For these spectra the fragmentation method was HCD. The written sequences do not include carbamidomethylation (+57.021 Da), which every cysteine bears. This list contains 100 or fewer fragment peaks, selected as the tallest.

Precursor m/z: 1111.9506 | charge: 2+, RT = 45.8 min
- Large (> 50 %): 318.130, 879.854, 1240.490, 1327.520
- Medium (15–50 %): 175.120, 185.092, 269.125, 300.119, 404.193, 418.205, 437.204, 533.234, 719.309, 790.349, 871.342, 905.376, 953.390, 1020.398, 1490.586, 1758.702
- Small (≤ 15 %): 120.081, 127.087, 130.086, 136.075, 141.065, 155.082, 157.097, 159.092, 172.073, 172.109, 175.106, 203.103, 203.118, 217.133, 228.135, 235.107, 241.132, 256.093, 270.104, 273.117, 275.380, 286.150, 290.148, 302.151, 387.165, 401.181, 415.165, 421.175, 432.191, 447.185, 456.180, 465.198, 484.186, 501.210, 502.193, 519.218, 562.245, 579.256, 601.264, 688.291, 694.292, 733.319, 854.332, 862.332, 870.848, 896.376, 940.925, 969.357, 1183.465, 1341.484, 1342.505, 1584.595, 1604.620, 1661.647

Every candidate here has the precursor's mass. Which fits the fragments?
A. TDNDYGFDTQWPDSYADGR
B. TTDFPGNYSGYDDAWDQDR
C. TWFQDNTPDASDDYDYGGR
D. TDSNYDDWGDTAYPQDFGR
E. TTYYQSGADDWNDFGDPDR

TTDFPGNYSGYDDAWDQDR, labeled B.

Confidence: 99%
Peaks accounted for: 120.08 is Imm-F, 127.09 is internal PG-CO, 136.08 is Imm-Y, 155.08 is internal PG, 159.09 is Imm-W, 172.07 is internal GN, 175.11 is a2, 175.12 is y1, 185.09 is b2-H2O, 203.10 is b2, 269.13 is internal PGN, 273.12 is y2-NH3, 290.15 is y2, 300.12 is b3-H2O, 302.15 is internal FPG, 318.13 is b3, 401.18 is y3-NH3, 418.21 is y3, 432.19 is internal PGNY, 437.20 is a4, 447.19 is b4-H2O, 465.20 is b4, 501.21 is internal AWDQ, 519.22 is internal PGNYS, 533.23 is y4, 601.26 is b6-H2O, 719.31 is y5, 733.32 is b7, 790.35 is y6, 870.85 is y15-H2O^2+, 871.34 is y15-NH3^2+, 879.85 is y15^2+, 896.38 is b8, 905.38 is y7, 953.39 is y16^2+, 1020.40 is y8, 1183.47 is y9, 1240.49 is y10, 1327.52 is y11, 1490.59 is y12, 1604.62 is y13, 1661.65 is y14, 1758.70 is y15